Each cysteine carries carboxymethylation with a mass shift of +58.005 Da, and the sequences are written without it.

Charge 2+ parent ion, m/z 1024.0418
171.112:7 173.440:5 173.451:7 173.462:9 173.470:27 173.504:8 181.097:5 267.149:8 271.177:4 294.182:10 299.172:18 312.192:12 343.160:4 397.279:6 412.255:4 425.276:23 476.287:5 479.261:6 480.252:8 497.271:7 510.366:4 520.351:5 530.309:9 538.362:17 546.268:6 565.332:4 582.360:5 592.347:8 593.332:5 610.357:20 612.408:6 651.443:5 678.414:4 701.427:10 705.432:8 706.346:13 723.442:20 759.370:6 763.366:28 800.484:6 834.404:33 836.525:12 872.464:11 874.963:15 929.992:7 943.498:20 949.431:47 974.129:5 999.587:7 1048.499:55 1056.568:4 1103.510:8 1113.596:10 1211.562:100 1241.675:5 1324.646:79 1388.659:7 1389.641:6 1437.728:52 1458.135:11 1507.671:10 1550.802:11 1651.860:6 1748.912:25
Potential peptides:
* IGQPTLLLYVDAGPETMTK (99%)
Formula: C92H151N21O29S | Theoretical neutral mass: 2046.0707 Da | Share of listed intensity explained: 74% | Cleavages seen: 13 of 18 | Measured neutral mass: 2046.069 Da | Order not shown by the fragments: I1-G2, P14-E15, T16-K19
Peak identities:
- y(11), 1211.562
- y(12), 1324.646
- y(10), 1048.499
- y(13), 1437.728
- y(9), 949.431
- y(8), 834.404
- y(7), 763.366
- y(16), 1748.912
- internal PTLL, 425.276
- b(7), 723.442
- b(6), 610.357
- b(3), 299.172
- internal PTLLL, 538.362
- y(16)++, 874.963
- y(6), 706.346
- internal PTL, 312.192
- b(8), 836.525
- y(14), 1550.802
- internal PTL-H2O, 294.182
- internal PTLLLY, 701.427
- b(7)-H2O, 705.432
- b(6)-H2O, 592.347
- y(4), 480.252
- b(9), 999.587
- b(2), 171.112
- b(5), 497.271
- y(17)-H2O++, 929.992
- b(5)-H2O, 479.261
- y(15), 1651.860
- a(6), 582.360
- b(6)-NH3, 593.332
- internal VDAG, 343.160
- a(3), 271.177

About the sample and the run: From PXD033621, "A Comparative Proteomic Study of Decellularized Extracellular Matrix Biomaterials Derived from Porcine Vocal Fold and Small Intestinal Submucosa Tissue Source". The sample derives from Sus scrofa. Recorded for this sample: material: vocal fold; treatment: native (not decellularized). Protease: trypsin. Acquisition was done on Orbitrap Fusion.